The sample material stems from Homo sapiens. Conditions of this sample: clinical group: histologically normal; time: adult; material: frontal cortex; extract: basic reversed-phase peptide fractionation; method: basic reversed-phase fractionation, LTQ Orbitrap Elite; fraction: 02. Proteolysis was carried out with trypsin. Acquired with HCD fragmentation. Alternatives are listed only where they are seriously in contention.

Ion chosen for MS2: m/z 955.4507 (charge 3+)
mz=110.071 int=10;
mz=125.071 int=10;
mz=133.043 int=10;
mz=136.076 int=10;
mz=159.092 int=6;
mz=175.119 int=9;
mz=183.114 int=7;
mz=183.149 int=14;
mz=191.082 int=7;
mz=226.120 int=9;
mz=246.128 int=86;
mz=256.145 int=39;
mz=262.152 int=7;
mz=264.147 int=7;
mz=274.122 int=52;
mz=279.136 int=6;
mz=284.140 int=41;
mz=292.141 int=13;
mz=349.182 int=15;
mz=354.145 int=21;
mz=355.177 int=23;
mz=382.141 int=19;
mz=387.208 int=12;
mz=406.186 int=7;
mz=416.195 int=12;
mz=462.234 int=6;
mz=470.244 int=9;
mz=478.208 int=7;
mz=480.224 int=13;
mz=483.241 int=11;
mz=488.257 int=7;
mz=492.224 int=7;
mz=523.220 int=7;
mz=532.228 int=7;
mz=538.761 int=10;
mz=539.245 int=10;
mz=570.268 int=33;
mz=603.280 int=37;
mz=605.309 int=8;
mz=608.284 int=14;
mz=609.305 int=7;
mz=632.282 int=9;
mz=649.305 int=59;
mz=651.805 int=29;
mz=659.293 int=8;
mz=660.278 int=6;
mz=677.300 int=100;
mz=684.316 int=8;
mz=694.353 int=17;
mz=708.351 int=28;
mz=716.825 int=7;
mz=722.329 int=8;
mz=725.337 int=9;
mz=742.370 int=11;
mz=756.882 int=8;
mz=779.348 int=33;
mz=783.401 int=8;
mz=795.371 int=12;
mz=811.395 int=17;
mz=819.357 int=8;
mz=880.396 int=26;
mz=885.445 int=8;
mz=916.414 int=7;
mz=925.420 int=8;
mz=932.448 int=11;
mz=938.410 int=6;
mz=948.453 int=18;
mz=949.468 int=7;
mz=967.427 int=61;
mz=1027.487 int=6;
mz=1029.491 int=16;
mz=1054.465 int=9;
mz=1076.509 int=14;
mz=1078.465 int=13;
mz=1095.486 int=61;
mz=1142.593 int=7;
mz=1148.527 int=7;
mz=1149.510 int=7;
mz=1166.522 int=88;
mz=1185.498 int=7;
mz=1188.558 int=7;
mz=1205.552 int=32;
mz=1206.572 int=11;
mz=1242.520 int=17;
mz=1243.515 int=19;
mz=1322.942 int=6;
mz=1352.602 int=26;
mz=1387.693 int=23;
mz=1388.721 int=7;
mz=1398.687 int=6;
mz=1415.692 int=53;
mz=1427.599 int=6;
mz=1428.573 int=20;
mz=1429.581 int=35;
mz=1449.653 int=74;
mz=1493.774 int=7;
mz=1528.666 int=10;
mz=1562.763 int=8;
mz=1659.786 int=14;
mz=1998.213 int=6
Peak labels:
- 175.119: y1 +R
- 262.152: y2 +S
- 349.182: y3 +S
- 480.224: y4 +M
- 608.284: y5 +Q
- 722.329: y6 +N
- 779.348: y7 +G
- 880.396: y8 +T
- 967.427: y9 +S
- 1095.486: y10 +Q
- 1166.522: y11 +A
- 1352.602: y12 +W
- 1449.653: y13 +P
- 725.337: y13(2+)
- 1562.763: y14 +L
- 1659.786: y15 +P
- 1027.487: y18(2+) +HQE
- 274.122: b2 +C[+57.0215]I
- 387.208: b3 +L
- 488.257: b4 +T
- 811.395: b6 +WH
- 948.453: b7 +H
- 1076.509: b8 +Q
- 538.761: b8(2+)
- 1205.552: b9 +E
- 603.280: b9(2+)
- 651.805: b10(2+) +P
- 1415.692: b11 +L
- 708.351: b11(2+)
- 756.882: b12(2+) +P
- 885.445: b14(2+) +WA
- 949.468: b15(2+) +Q
- 1078.465: y10-17
- 539.245: y10-18(2+)
- 1148.527: y11-18
- 1149.510: y11-17
- 716.825: y13-17(2+)
- 470.244: b4-18
- 133.043: a1
- 246.128: a2
- 783.401: a6
- 1387.693: a11
- 256.145: internal PW-28
- 284.140: internal PW
- 355.177: internal PWA
- 492.224: internal HQEP
- 532.228: internal HHQE
- 570.268: internal PWAQS
- 110.071: imm. H
- 159.092: imm. W
Likeliest peptide: C[+57.0215]ILTWHHQEPLPWAQSTGNQMSSR (99%)
PTMs: carbamidomethylation on C1
Calculated monoisotopic mass: 2863.3283 Da
Precursor error: +0.7 ppm
Explained intensity: 64%
Protein: Gephyrin (GPHN, Q9NQX3)
Location: 676-699
Organism: Homo sapiens